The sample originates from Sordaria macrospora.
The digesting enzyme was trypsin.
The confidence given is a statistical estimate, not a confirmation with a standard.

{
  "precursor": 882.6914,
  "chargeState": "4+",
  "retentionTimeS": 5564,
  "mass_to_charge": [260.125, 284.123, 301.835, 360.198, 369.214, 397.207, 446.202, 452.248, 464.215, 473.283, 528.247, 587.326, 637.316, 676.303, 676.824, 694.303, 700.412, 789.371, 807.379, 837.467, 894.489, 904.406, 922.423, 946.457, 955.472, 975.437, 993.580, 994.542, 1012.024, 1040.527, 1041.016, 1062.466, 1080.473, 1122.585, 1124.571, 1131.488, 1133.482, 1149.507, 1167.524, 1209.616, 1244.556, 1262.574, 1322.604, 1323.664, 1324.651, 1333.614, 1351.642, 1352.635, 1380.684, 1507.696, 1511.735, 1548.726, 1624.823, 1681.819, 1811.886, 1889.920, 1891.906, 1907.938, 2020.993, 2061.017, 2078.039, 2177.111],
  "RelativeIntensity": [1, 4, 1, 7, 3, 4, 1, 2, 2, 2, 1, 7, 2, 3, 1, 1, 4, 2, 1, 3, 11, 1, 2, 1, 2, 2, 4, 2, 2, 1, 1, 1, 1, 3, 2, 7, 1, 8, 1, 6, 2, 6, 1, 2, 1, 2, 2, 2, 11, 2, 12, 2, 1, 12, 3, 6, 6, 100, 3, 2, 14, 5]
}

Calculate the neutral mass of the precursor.
In daltons, 3526.736, from (m/z − 1.00728) × 4.

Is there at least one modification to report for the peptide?
Negative.

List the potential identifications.
SATGFTELDASSLAVGLPEGLMGNSEVGHLNIGAGR
Confidence: 99%
Alternatives: none found

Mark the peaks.
1907.938 (y19), 2078.039 (y21), 1511.735 (y15), 1681.819 (y17), 894.489 (y9), 1380.684 (y14), 1149.507 (b12-H2O), 360.198 (y4), 587.326 (y6), 1209.616 (y12), 1889.920 (y19-H2O), 1262.574 (b13-H2O), 2177.111 (y22), 284.123 (internal PEG), 700.412 (y7), 397.207 (internal GLPE), 2020.993 (y20), 676.303 (b7-H2O), 837.467 (y8), 1122.585 (y11), 1352.635 (b14 M+1), 975.437 (b10-H2O), 473.283 (y5), 464.215 (b5), 922.423 (b9), 1351.642 (b14), 1333.614 (b14-H2O), 2061.017 (y21-NH3), 1124.571 (y23²⁺), 789.371 (b8-H2O), 1323.664 (y13), 446.202 (b5-H2O), 1167.524 (b12), 528.247 (internal PEGLM), 694.303 (b7), 904.406 (b9-H2O), 1624.823 (y16), 1062.466 (b11-H2O), 807.379 (b8), 260.125 (b3), 1080.473 (b11)

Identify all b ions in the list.
b3, b5, b7, b8, b9, b11, b12 and b14.

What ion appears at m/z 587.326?
Assignment for m/z 587.326: y6, i.e. the last 6 residues (NIGAGR), charge 1+.